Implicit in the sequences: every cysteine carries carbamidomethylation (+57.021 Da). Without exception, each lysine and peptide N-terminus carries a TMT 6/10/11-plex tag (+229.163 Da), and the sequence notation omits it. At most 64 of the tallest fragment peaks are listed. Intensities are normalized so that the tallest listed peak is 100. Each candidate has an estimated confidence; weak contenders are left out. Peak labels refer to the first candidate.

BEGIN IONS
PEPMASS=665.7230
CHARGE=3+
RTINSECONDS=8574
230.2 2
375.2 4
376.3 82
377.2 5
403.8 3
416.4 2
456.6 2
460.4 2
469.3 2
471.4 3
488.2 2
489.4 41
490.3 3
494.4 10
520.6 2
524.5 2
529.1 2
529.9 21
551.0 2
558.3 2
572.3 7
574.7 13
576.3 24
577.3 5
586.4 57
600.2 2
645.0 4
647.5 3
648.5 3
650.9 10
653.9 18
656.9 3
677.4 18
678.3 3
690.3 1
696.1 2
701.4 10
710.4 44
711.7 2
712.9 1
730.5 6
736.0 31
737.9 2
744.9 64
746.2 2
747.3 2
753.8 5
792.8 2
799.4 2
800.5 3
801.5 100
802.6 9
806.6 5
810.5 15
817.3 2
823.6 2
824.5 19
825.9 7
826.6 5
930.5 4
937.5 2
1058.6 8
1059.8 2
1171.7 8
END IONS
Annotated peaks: {"376.3": "y1+", "489.4": "y2+", "576.3": "y3+", "677.4": "y4+", "824.5": "y5+", "937.5": "y6+", "572.3": "b4+", "730.5": "b6+", "930.5": "b8+", "494.4": "b9++", "1058.6": "b10+", "529.9": "b10++", "1171.7": "b11+", "586.4": "b11++", "710.4": "b13++", "810.5": "b15++", "471.4": "y2-H2O+", "558.3": "y3-H2O+", "806.6": "y5-H2O+", "524.5": "y8-H2O++", "799.4": "b7-H2O+", "650.9": "b12-H2O++", "701.4": "b13-H2O++", "744.9": "b14-H2O++", "801.5": "b15-H2O++", "377.2": "y1+ isotope", "490.3": "y2+ isotope", "678.3": "y4+ isotope"}
Proposed peptide: ADGVGTSIGAIFTSIK
Estimated confidence: 0.99
Calculated monoisotopic mass: 1994.1454 Da | Explained intensity: 79% | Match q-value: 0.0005 | Neutral mass: 1994.147 Da | Order taken from the database: A1-V4, G5-T6, S7-I8

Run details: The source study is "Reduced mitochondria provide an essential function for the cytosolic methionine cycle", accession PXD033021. The sample was obtained from Paratrimastix pyriformis. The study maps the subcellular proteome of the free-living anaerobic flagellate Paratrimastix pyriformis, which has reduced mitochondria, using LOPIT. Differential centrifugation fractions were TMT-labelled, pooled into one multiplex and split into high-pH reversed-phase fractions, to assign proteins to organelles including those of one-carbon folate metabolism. Conditions of this sample: material: cells; tmt channels: differential centrifugation subcellular fractions (LOPIT). Digestion was done with trypsin. For these measurements the instrument was Orbitrap Fusion and fragmentation was done by CID. Low-resolution MS/MS; allow 0.5 m/z on fragment masses.